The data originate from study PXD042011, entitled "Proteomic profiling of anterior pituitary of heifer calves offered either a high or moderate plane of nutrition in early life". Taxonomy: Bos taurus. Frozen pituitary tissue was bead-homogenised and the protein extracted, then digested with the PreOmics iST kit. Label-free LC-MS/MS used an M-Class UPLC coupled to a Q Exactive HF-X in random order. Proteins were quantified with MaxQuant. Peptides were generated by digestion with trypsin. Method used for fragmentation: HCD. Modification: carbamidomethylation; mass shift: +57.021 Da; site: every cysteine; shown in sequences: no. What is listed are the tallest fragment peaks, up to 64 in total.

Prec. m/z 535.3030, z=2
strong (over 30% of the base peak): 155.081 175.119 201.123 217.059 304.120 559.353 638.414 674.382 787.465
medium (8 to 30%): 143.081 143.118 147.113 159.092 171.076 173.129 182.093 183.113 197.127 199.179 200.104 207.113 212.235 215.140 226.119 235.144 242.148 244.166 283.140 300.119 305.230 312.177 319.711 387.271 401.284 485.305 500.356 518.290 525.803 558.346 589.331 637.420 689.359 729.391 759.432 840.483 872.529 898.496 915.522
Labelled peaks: y1 +R (175.119) | y3 +LI (401.284) | y5 +SA (559.353) | y6 +D (674.382) | y7 +L (787.465) | y8 +Q (915.522) | b2 +GP (155.081) | b3 +Q (283.140) | y8-NH3 (898.496)
Peptide call: GPQLDSALIR (confidence 99%)
Share of listed intensity explained: 30%; Cleavages seen: 6 of 9; Stretches of unproven order: G1-P2, S6-A7